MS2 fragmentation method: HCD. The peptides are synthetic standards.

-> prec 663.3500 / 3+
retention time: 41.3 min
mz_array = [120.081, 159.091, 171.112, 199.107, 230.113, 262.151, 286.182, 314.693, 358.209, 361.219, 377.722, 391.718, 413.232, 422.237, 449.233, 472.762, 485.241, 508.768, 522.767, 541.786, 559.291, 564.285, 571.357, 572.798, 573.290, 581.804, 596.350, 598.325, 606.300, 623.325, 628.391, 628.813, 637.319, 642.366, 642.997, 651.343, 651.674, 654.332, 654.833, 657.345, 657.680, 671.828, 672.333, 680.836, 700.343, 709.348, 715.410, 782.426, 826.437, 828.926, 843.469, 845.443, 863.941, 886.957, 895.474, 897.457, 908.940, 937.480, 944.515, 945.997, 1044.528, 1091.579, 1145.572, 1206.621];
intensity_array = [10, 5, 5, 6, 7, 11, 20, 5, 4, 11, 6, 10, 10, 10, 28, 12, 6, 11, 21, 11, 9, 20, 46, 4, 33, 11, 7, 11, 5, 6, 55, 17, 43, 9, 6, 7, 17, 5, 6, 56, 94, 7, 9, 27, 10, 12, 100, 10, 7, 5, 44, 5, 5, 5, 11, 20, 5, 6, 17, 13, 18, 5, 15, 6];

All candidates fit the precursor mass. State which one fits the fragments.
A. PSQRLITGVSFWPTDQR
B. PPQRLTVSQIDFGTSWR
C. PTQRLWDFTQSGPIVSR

C - PTQRLWDFTQSGPIVSR. How many b and y ions does each candidate match? 1 for A, 3 for B and 29 for C.

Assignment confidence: confident
Assigned peaks: immonium F at 120.081 | immonium W at 159.091 | a2 at 171.112 | b2 at 199.107 | int TQ at 230.113 | y2 at 262.151 | y5^2 at 286.182 | y6^2 at 314.693 | y7^2 at 358.209 | y3 at 361.219 | b6^2 at 391.718 | y8-H2O^2 at 413.232 | y8^2 at 422.237 | b7^2 at 449.233 | y9^2 at 472.762 | b8^2 at 522.767 | b9-H2O^2 at 564.285 | y5 at 571.357 | b9^2 at 573.290 | b5 at 596.350 | b10-NH3^2 at 628.813 | b10^2 at 637.319 | precursor-H2O^3 at 657.345 | precursor-NH3^3 at 657.680 | b11-H2O^2 at 671.828 | b11-H2O^2 iso1 at 672.333 | b11^2 at 680.836 | b12-H2O^2 at 700.343 | b12^2 at 709.348 | y7 at 715.410 | b6 at 782.426 | y8-NH3 at 826.437 | y8 at 843.469 | b15^2 at 863.941 | y15-NH3^2 at 886.957 | y15^2 at 895.474 | b7 at 897.457 | y16-NH3^2 at 937.480 | y9 at 944.515 | y16^2 at 945.997 | b8 at 1044.528 | y10 at 1091.579 | b9 at 1145.572 | y11 at 1206.621